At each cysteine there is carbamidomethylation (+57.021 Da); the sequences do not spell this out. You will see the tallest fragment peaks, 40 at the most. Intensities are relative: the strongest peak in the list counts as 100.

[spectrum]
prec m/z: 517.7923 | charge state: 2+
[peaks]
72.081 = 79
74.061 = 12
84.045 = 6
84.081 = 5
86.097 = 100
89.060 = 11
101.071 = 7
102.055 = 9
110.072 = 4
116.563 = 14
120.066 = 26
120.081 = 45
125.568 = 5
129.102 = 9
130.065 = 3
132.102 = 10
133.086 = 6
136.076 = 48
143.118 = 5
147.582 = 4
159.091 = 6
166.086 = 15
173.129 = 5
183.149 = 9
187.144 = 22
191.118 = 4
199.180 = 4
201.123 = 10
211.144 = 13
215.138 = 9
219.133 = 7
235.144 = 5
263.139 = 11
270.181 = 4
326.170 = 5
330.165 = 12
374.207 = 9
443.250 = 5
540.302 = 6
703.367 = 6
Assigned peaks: 72.081: immonium V | 74.061: a1 | 86.097: immonium L/I | 102.055: y1-H2O | 120.066: y1 | 136.076: immonium Y | 183.149: internal-LP-CO | 187.144: a2 | 201.123: y2-H2O | 211.144: internal-LP | 215.138: b2 | 219.133: y2 | 235.144: internal-YV-CO | 263.139: internal-YV | 326.170: internal-DLP | 330.165: b3 | 374.207: internal-PIY | 443.250: b4 | 540.302: b5
Best match: TLDLPIYVT
ID confidence: firm
Other contenders: none
Modified residues: none
Molecular formula: C49H79N9O15
Calculated mass: 1033.5696 Da
Share of listed intensity explained: 69%
Bond coverage: 6 of 8
From protein: Coatomer subunit alpha (Copa, Q8CIE6)
Species: Mus musculus
Peptide ends: one end was not made by the enzyme
Order not shown by the fragments: T1-L2, I6-Y7

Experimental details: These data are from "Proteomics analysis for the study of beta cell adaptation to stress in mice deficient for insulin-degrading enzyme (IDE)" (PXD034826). The sample is from Mus musculus. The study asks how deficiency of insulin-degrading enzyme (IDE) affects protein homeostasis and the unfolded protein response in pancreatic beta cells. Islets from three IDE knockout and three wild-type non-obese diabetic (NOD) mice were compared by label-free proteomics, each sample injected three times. Conditions of this sample: strain: NOD; material: pancreatic islets. Enzyme used for proteolysis: trypsin. For these measurements the instrument was timsTOF. The peak lists were processed by MaxQuant, which moves fragments of known charge to their 1+ m/z.